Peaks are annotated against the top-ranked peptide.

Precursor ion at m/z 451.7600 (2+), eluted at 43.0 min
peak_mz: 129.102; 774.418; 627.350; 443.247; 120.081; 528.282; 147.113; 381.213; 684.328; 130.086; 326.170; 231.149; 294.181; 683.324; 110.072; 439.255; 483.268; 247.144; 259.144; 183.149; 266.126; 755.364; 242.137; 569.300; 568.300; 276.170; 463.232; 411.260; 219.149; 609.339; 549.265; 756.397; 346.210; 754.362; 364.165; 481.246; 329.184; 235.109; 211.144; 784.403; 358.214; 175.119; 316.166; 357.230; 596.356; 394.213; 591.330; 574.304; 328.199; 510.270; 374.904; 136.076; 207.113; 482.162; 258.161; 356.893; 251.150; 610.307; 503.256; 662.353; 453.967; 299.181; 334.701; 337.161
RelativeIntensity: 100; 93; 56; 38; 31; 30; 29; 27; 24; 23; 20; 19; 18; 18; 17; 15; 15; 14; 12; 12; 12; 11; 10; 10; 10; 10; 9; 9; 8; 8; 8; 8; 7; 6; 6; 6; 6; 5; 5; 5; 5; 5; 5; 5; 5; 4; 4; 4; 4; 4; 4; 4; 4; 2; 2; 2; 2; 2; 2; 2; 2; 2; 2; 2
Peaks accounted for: 120.08 (immonium F), 129.10 (y1-H2O), 130.09 (y1-NH3), 147.11 (y1), 207.11 (internal FS-CO), 219.15 (internal FV-CO), 235.11 (internal FS), 247.14 (internal FV), 258.16 (b2-H2O), 259.14 (b2-NH3), 276.17 (b2), 294.18 (y2), 357.23 (b3-H2O), 358.21 (b3-NH3), 381.21 (y3), 394.21 (internal FVF), 443.25 (prec-NH3++), 481.25 (internal FVFS), 510.27 (y4-H2O), 528.28 (y4), 591.33 (b5-H2O), 609.34 (b5), 627.35 (y5), 774.42 (y6)
Peptide call: KFVFSFK (99%)
Chemical formula: C47H67N9O9 | Mass error: -0.8 ppm | Matched intensity: 63% | Organism: Homo sapiens | Precursor neutral mass: 901.505 Da | Residues whose order the peaks leave open: none

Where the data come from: The biological material was derived from Homo sapiens. Fragmentation type: HCD.